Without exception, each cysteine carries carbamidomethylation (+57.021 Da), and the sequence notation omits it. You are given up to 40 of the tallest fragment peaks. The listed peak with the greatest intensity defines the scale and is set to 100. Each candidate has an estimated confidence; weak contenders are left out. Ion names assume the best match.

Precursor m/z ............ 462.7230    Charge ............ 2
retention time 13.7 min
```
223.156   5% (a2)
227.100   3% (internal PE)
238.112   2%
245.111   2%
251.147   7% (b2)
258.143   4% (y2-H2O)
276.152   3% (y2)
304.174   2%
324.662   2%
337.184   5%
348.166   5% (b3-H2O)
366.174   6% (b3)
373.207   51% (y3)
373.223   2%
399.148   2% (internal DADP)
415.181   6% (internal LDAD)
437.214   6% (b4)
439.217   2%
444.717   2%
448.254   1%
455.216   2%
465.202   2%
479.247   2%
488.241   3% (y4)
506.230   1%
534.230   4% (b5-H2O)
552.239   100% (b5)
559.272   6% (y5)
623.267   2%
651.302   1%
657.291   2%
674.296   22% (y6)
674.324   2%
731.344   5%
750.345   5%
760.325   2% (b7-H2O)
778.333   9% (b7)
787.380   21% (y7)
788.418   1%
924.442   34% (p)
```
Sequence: HLDADPEK (99%)
Mods: none; Molecular formula: C39H61N11O15; Precursor error: -3.7 ppm; Share of listed intensity explained: 87%; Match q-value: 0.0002; From protein: Acyl carrier protein (acpP, B8GVP4); Taxon: Caulobacter vibrioides; Termini: one end was not made by the enzyme; Residues the ladder does not order: none

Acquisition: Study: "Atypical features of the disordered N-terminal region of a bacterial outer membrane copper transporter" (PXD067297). Sample origin: Caulobacter vibrioides NA1000. Digestion was done with trypsin. Data were collected on timsTOF Pro.